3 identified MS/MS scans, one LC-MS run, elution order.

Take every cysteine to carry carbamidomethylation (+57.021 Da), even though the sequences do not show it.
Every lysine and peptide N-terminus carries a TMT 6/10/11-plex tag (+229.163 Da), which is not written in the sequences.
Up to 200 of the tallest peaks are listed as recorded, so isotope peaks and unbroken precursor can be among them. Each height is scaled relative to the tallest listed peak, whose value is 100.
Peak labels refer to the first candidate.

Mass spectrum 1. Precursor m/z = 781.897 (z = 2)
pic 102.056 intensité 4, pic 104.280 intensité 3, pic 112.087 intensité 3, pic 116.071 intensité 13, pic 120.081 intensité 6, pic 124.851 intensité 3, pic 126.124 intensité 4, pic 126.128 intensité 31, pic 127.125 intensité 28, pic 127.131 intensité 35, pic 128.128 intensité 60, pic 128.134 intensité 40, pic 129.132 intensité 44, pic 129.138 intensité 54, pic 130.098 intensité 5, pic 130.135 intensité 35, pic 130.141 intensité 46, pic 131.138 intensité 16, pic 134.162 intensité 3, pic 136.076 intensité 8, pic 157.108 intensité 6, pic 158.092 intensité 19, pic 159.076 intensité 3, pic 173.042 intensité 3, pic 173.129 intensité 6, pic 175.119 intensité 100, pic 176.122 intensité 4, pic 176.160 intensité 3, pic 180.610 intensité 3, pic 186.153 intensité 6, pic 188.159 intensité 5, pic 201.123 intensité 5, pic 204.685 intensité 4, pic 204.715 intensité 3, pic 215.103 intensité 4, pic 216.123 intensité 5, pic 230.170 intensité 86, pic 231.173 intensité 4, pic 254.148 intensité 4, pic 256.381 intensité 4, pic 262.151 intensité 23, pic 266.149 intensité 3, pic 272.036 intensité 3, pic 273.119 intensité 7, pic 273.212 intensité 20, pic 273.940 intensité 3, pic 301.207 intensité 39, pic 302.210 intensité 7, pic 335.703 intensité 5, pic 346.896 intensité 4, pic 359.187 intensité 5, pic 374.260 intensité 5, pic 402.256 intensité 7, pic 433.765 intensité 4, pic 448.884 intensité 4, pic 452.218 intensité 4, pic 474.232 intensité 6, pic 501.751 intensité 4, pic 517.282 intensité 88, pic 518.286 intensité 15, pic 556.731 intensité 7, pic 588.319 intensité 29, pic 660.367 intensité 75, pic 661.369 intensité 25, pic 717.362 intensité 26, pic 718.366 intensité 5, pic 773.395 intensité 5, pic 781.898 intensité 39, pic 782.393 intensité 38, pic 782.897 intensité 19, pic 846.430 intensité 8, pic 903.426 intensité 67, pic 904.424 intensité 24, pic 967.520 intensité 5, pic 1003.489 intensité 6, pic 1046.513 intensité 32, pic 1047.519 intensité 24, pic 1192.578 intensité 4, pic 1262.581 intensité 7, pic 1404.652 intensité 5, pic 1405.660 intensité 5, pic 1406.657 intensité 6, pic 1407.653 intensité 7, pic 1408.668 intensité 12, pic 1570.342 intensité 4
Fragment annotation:
175.119	y1
660.367	y6
846.430	y8
1046.513	y10
1262.581	y12
301.207	b1
402.256	b2
517.282	b3
588.319	b4
717.362	b5
903.426	b7
157.108	y1-H2O
158.092	y1-NH3
273.119	y2-NH3
273.212	a1
374.260	a2
781.898	precursor++
159.076	internal-AS
173.129	internal-SL-CO
201.123	internal-SL
215.103	internal-DV
102.056	imm(E)
112.087	imm(R-NH3)
230.170	whole tag
126.124	reporter
126.128	reporter
127.125	reporter
127.131	reporter
128.128	reporter
128.134	reporter
129.132	reporter
129.138	reporter
130.135	reporter
130.141	reporter
131.138	reporter
176.122	y1 isotope
231.173	whole tag isotope
302.210	b1 isotope
518.286	b3 isotope
661.369	y6 isotope
718.366	b5 isotope
782.393	precursor++ isotope
782.897	precursor++ 2nd isotope
904.424	b7 isotope
1047.519	y10 isotope
Peptide candidates:
1) ATDAEADVASLN[Deamidated]R: high

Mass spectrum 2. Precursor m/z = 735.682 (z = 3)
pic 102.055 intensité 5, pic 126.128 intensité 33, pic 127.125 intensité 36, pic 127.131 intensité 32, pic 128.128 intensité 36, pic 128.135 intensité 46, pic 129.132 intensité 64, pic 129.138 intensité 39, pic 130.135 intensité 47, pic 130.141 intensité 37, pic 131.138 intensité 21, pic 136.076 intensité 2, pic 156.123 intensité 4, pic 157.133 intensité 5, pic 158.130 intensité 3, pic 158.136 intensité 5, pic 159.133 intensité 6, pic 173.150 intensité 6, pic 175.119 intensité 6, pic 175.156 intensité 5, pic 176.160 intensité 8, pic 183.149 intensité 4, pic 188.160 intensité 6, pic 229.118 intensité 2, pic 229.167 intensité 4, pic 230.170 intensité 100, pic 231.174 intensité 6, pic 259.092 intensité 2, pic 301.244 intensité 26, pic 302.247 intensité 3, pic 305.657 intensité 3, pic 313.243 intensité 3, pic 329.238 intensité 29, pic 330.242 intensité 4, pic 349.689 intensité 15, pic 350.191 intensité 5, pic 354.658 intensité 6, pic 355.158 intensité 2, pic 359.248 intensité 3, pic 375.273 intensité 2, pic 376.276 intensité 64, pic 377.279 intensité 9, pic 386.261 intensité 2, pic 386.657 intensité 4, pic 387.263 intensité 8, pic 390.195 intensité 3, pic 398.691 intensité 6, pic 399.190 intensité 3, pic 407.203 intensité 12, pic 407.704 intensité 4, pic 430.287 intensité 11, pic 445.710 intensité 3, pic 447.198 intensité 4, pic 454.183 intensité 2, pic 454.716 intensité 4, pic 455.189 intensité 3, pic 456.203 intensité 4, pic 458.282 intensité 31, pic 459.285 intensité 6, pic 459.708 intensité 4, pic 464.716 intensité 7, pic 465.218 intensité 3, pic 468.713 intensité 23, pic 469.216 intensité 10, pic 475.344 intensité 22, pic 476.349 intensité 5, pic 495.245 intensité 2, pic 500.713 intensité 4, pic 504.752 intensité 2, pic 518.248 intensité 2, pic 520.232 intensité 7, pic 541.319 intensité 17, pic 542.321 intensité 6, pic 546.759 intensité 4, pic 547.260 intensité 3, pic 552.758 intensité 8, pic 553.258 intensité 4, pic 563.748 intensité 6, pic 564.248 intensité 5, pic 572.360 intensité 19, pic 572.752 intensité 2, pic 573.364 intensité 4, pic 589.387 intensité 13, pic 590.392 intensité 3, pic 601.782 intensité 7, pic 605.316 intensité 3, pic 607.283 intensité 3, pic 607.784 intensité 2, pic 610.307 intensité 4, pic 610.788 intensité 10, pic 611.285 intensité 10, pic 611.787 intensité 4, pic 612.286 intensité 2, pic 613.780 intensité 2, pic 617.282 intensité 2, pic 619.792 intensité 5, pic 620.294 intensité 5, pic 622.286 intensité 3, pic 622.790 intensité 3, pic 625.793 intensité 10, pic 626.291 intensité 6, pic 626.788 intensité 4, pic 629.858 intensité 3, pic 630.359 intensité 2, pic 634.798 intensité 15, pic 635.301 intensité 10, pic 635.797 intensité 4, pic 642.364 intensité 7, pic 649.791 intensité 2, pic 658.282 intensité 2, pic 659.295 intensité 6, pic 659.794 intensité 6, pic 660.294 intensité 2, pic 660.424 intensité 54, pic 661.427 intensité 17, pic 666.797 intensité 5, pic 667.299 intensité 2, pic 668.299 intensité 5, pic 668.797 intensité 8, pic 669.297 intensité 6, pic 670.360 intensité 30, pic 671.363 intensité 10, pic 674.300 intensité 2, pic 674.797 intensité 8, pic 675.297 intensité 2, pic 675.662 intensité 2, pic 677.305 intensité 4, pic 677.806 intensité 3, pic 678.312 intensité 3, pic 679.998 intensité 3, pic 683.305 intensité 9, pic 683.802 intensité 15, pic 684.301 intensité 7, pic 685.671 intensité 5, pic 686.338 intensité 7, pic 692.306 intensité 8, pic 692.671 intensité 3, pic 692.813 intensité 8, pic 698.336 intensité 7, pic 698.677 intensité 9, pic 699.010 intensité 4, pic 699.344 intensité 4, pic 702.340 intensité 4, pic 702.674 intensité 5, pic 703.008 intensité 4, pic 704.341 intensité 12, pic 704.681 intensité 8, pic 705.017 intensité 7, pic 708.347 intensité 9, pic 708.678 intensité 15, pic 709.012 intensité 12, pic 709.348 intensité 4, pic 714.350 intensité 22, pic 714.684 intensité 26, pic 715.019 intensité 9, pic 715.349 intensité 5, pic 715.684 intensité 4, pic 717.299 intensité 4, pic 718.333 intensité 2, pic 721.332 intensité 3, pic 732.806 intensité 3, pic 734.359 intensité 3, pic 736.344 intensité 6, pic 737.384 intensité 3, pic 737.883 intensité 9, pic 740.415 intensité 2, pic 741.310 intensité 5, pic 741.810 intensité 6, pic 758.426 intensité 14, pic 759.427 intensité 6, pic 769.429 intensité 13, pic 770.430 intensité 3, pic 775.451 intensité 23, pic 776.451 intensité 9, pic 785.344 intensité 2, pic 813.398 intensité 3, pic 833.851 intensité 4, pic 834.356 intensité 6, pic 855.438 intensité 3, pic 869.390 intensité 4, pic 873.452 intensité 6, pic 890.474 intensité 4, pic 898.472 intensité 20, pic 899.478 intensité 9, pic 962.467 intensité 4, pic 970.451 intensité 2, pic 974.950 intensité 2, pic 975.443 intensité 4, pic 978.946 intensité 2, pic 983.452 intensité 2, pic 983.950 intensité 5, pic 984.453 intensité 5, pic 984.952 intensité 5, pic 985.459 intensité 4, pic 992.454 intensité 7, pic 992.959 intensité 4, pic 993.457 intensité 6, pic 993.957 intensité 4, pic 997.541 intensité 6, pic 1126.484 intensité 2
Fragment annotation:
376.276	y1
475.344	y2
589.387	y3
660.424	y4
813.398	y5
407.203	y5++
464.716	y6++
572.752	y8++
622.286	y9++
329.238	b1
458.282	b2
605.316	b3
962.467	b6
359.248	y1-NH3
572.360	y3-NH3
398.691	y5-NH3++
456.203	y6-NH3++
520.232	y7-H2O++
1126.484	y8-H2O
563.748	y8-H2O++
613.780	y9-NH3++
541.319	b3-CH4SO
670.360	b4-CH4SO
769.429	b5-CH4SO
898.472	b6-CH4SO
997.541	b7-CH4SO
301.244	a1
430.287	a2
714.350	precursor-CH4SO+++
102.055	imm(E)
230.170	whole tag
126.128	reporter
127.125	reporter
127.131	reporter
128.128	reporter
128.135	reporter
129.132	reporter
129.138	reporter
130.135	reporter
130.141	reporter
131.138	reporter
231.174	whole tag isotope
302.247	a1 isotope
330.242	b1 isotope
377.279	y1 isotope
399.190	y5-NH3++ isotope
407.704	y5++ isotope
459.285	b2 isotope
465.218	y6++ isotope
476.349	y2 isotope
542.321	b3-CH4SO isotope
564.248	y8-H2O++ isotope
573.364	y3-NH3 isotope
590.392	y3 isotope
622.790	y9++ isotope
661.427	y4 isotope
671.363	b4-CH4SO isotope
714.684	precursor-CH4SO+++ isotope
715.019	precursor-CH4SO+++ 2nd isotope
715.349	precursor-CH4SO+++ 3rd isotope
770.430	b5-CH4SO isotope
899.478	b6-CH4SO isotope
Peptide candidates:
1) VEM[Oxidation]EVEVSEDDANVK + a calcium ion in place of two protons (+37.947 Da) (site open): fairly high

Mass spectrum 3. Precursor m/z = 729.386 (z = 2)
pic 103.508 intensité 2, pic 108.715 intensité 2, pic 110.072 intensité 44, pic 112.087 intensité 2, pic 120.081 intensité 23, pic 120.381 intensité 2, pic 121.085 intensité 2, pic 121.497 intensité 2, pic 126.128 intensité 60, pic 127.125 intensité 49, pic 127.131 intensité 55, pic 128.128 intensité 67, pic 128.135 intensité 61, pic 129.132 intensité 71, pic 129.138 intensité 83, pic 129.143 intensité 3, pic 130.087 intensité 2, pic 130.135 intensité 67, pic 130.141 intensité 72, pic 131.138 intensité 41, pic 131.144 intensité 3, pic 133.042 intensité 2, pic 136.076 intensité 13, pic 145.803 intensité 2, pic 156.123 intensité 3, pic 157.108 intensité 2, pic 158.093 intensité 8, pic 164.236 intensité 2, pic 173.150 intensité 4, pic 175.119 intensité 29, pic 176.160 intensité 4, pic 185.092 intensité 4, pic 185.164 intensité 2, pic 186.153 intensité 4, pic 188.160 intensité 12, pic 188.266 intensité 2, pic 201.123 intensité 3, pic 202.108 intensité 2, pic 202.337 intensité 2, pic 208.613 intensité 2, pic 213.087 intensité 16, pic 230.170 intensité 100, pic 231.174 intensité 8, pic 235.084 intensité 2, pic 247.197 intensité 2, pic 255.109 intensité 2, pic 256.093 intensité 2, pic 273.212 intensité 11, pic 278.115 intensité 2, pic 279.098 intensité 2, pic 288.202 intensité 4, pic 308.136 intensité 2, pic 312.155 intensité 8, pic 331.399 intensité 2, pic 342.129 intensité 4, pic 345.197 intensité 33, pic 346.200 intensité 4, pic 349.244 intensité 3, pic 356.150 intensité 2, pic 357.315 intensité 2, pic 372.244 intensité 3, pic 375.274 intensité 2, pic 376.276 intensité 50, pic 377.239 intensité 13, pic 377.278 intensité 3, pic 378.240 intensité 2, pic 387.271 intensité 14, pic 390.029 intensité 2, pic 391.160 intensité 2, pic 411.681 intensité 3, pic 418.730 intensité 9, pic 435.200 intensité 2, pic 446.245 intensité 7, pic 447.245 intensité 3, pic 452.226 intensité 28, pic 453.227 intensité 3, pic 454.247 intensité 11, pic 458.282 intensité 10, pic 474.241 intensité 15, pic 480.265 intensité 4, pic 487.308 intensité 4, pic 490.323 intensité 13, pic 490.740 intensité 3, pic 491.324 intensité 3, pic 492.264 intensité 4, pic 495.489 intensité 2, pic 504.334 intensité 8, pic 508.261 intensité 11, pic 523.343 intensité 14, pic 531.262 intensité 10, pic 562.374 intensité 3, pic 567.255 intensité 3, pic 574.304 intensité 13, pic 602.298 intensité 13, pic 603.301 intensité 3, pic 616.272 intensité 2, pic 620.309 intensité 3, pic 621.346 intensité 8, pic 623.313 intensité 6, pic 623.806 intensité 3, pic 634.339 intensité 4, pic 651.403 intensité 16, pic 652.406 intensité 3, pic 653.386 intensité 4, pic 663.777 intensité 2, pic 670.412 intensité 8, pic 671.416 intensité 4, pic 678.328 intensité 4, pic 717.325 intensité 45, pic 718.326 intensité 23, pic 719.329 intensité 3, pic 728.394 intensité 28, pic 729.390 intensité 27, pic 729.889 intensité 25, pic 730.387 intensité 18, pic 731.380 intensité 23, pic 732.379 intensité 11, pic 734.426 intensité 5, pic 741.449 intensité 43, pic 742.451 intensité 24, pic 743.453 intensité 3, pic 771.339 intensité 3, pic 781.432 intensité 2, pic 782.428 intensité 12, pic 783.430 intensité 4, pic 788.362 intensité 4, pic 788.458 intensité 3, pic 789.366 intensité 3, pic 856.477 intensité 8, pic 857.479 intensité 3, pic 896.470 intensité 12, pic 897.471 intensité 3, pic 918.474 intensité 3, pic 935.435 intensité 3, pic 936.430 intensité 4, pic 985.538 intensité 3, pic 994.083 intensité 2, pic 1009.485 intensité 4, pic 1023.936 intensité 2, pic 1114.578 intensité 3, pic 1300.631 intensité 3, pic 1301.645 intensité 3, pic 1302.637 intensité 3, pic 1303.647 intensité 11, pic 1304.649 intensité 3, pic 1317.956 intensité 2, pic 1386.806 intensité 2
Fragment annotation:
376.276	y1
523.343	y2
670.412	y3
741.449	y4
856.477	y5
345.197	b1
474.241	b2
531.262	b3
602.298	b4
717.325	b5
788.362	b6
935.435	b7
652.406	y3-H2O
653.386	y3-NH3
771.339	b6-NH3
446.245	a2
574.304	a4
729.390	precursor++
120.081	imm(F)
230.170	whole tag
126.128	reporter
127.125	reporter
127.131	reporter
128.128	reporter
128.135	reporter
129.132	reporter
129.138	reporter
129.143	reporter
130.135	reporter
130.141	reporter
131.138	reporter
131.144	reporter
121.085	imm(F) isotope
231.174	whole tag isotope
346.200	b1 isotope
377.278	y1 isotope
447.245	a2 isotope
603.301	b4 isotope
671.416	y3 isotope
718.326	b5 isotope
719.329	b5 2nd isotope
729.889	precursor++ isotope
730.387	precursor++ 2nd isotope
742.451	y4 isotope
743.453	y4 2nd isotope
789.366	b6 isotope
857.479	y5 isotope
Peptide candidates:
1) DEGAN[Deamidated]AFFK: high

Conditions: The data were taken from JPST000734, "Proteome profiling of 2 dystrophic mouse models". Source organism: Mus musculus. Sample conditions: strain: C57BL/6 background; material: tibialis anterior muscle; health: mixed: healthy and Duchenne muscular dystrophy models; multiplexed genotypes: wild type, mdx, mdx52 (3 mice each); fraction: IEF fraction 06. Digested with trypsin. The instrument was Q Exactive, and the fragmentation method was HCD.